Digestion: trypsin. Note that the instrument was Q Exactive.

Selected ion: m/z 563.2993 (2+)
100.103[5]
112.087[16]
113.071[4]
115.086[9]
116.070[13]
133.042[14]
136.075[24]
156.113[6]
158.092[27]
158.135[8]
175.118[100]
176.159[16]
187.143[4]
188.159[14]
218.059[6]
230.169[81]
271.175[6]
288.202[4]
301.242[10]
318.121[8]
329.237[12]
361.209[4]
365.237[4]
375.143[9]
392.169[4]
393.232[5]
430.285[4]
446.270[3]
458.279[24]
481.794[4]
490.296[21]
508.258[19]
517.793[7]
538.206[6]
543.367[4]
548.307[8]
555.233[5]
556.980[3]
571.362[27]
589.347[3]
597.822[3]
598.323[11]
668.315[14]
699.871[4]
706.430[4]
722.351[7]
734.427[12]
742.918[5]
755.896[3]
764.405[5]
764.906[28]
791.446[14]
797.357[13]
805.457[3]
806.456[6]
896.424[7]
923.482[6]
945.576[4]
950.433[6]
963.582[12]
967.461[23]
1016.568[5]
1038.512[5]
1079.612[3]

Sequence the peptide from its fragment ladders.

The 2+ precursor at m/z 563.2993 corresponds to a neutral mass of 1124.584 Da.

From a start of water plus a proton (19.018), the y ions read from the C-terminal end:
y1 175.118: +156.100 = R
y3 392.169: +217.051 = a gap, perhaps C(+57.02) + G
y4 555.233: +163.064 = Y
y5 668.315: +113.082 = L/I
y6 797.357: +129.042 = E
Gap from the last y ion to MH+: 328.23 = V with the terminal +229.16

b fragments, read from the N-terminus, starting with one proton (1.007):
b1 329.237: +328.230 = V with the terminal +229.16
b2 458.279: +129.042 = E
b3 571.362: +113.083 = L/I
b4 734.427: +163.065 = Y
b5 791.446: +57.019 = G
Beyond the last b ion, up to the whole peptide (MH+, less water): 316.13 = a gap, perhaps C(+57.02) + R

Between the cleavages of b 791.446 and y 175.118, by the precursor mass: 160.03 = C(+57.02)

Sequence matched: (tmt)-VELYGC(cam)R (theoretical mass 1124.585 Da). Telling L from I takes more than these masses.

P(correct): 99%
Peaks accounted for:
175.118	y(1)
392.169	y(3)
555.233	y(4)
668.315	y(5)
797.357	y(6)
329.237	b(1)
458.279	b(2)
571.362	b(3)
734.427	b(4)
791.446	b(5)
158.092	y(1)-NH3
318.121	y(2)-NH3
375.143	y(3)-NH3
538.206	y(4)-NH3
301.242	a(1)
430.285	a(2)
543.367	a(3)
706.430	a(4)
218.059	int(GC(cam))
112.087	imm R-NH3
133.042	imm C(cam)
136.075	imm Y
230.169	whole tag